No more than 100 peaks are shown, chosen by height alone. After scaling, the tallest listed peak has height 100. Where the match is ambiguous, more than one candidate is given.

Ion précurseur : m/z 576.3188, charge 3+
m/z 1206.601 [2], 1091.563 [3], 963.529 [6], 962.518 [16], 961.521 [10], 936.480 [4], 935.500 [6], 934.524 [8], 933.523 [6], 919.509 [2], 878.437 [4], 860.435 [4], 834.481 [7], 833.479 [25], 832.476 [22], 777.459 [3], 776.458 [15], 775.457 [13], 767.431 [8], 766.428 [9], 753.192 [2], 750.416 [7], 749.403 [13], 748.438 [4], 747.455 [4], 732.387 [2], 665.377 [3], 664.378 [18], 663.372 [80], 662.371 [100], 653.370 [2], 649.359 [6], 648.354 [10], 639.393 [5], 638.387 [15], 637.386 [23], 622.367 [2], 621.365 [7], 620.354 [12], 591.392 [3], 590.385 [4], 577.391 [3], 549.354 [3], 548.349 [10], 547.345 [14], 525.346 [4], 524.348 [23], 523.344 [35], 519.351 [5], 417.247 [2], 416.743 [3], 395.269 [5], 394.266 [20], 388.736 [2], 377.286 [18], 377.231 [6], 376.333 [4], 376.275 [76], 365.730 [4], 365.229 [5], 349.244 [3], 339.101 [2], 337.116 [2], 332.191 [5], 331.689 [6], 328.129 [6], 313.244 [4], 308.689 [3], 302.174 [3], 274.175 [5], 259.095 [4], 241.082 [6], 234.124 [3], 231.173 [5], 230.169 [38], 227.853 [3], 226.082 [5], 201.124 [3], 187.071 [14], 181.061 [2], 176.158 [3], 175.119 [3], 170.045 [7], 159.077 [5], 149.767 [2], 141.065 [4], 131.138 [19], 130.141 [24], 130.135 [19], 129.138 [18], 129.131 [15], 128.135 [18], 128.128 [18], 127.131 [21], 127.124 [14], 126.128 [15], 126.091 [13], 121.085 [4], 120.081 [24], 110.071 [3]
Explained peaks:
y1 +K(+229.16)	376.275
y2 +F	523.344
y3 +N	637.386
y4 +E	766.428
b2 +(+229.16)-FK(+42.01)	547.345
b2^2	274.175
b3 +D	662.371
b3^2	331.689
b4 +L	775.457
b5 +G	832.476
b5^2	416.743
b6 +E	961.521
y3-17	620.354
y4-17	749.403
y5-17	878.437
a1	349.244
a2	519.351
a4	747.455
a6	933.523
int. GE-28	159.077
int. GE	187.071
int. EE-18	241.082
int. EE	259.095
immonium F	120.081
immonium K(ac)-17	126.091
intact tag	230.169
reporter ion	126.128
reporter ion	127.124
reporter ion	127.131
reporter ion	128.128
reporter ion	128.135
reporter ion	129.131
reporter ion	129.138
reporter ion	130.135
reporter ion	130.141
reporter ion	131.138
immonium F+i	121.085
intact tag+i	231.173
b5^2+i	417.247
y2+i	524.348
b2+i	548.349
b2+2i	549.354
y3+i	638.387
y3+2i	639.393
b3+i	663.372
b3+2i	664.378
b3+3i	665.377
y4+i	767.431
Sequence: (+229.16)-FK(+42.01)DLGEENFK(+229.16)
Est. probability: 0.90
Close rivals: nothing close
Modified residues: a TMT 6/10/11-plex tag on the N-terminus, acetylation on K2 and a TMT 6/10/11-plex tag on K10
Elemental formula: C74[13C]8H125N15[15N]2O23
Share of listed intensity explained: 74%
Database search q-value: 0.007
Protein match: Albumin (ALB, P02768)
Residues: 35-44

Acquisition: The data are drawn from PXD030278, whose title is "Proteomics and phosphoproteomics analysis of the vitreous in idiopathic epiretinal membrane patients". Sample from Homo sapiens. Recorded for this sample: material: vitreous humor. The digesting enzyme was trypsin. Mass spectrometer: Orbitrap Exploris 480. Fragmentation method: HCD.